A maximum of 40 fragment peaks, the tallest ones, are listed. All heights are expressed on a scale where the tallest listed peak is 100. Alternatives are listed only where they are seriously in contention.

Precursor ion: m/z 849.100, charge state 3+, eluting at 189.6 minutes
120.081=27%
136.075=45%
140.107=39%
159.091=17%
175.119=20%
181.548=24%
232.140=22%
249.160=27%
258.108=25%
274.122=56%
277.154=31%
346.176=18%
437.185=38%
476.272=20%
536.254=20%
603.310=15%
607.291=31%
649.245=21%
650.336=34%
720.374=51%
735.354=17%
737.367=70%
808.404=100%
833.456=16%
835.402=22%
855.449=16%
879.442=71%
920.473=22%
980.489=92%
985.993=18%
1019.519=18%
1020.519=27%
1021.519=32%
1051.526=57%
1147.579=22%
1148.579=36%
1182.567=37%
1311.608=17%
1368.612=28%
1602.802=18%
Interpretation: QFASQANVVGPWIQTK(+56.03)MEEIGR
Reliability: 0.30
Close rivals: none
Neutral mass: 2544.278 Da
Fragment ions: 120.081 [imm(F)] | 159.091 [imm(W)] | 175.119 [y1] | 232.140 [y2] | 603.310 [y5] | 1019.519 [y8] | 1147.579 [y9] | 1148.579 [b20-H2O++]

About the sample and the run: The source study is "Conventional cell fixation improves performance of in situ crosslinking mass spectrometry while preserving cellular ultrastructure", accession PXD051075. Species listed for the study: Escherichia coli and Homo sapiens. Cleaved with trypsin. The fragmentation method was HCD, and the measurements were made on Orbitrap Eclipse.